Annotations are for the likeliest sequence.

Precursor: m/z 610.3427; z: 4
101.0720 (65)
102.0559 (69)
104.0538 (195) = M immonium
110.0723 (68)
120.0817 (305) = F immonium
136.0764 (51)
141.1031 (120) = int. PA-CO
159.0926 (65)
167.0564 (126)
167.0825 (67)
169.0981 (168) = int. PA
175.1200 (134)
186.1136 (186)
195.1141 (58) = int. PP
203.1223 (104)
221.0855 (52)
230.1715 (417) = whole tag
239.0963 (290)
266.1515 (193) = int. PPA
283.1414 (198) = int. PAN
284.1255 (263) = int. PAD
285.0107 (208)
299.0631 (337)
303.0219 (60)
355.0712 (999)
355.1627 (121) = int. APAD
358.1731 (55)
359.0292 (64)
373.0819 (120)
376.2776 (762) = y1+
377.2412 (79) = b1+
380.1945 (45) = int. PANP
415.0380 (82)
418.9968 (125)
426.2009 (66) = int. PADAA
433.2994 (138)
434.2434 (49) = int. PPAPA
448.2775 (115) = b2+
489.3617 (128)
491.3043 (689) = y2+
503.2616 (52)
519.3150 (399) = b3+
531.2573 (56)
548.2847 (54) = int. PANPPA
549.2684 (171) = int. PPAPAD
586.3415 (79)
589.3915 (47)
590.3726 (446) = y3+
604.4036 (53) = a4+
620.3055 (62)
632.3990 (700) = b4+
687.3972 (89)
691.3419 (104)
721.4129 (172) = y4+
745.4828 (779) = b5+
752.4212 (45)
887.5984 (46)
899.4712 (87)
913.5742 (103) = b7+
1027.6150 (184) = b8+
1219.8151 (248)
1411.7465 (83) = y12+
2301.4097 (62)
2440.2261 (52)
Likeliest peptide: (tmt)-FAALLPANPPAPADAAMVDK(tmt)
Confidence in the match: 0.99
PTMs: a TMT 6/10/11-plex tag on the N-terminus and a TMT 6/10/11-plex tag on K20
Calculated monoisotopic mass: 2437.3445 Da
Precursor mass error: -1.1 ppm
Bond coverage: 11 of 19
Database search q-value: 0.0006
Protein: DUF1254 domain-containing protein (H16_B1582, Q0K0V5)
Measured neutral mass: 2437.342 Da
Order not shown by the fragments: P6-A7, P9-A16

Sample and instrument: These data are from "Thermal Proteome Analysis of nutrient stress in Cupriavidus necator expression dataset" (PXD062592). Sample organism: Cupriavidus necator H16. Sample conditions: strain: H16; material: cells. Cleavage enzyme: trypsin. Acquisition instrument: Q Exactive. Processing: isotope clusters collapsed and converted to charge 1; other peaks left as measured.